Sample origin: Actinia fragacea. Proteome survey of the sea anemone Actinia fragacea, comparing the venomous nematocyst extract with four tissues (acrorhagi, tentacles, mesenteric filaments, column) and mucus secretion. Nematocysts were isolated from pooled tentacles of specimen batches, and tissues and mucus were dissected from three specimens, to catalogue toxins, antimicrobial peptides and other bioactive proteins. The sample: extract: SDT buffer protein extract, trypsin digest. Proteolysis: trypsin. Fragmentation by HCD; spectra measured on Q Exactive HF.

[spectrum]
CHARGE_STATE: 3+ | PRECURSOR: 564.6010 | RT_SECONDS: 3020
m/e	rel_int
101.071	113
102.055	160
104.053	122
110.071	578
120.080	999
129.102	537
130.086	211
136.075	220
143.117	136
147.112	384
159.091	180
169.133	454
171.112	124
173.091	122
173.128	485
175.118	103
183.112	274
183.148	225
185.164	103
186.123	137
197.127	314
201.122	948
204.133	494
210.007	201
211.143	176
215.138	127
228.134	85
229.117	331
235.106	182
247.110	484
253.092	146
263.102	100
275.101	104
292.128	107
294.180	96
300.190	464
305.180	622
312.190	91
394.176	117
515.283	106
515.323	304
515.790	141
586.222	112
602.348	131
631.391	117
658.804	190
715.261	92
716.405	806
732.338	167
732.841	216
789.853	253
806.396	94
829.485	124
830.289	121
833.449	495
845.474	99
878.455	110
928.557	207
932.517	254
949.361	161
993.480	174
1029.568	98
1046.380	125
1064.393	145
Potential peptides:
  IDFGEHDEFSPLTGK [0.99]
Mods: none
Elemental formula: C76H110N18O26
Share of listed intensity explained: 44%
Bonds covered: 9 of 14
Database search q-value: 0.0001
Specificity: one end was not made by the enzyme
Fragment ions: 102.055 immonium E, 110.071 immonium H, 120.080 immonium F, 129.102 y1-H2O, 130.086 y1-NH3, 147.112 y1, 186.123 y2-H2O, 201.122 a2, 204.133 y2, 229.117 b2, 294.180 int PLT-H2O, 305.180 y3, 312.190 int PLT, 602.348 y6, 658.804 y12++, 732.338 y13++, 732.841 y13++ iso1, 789.853 y14++, 878.455 y8, 993.480 y9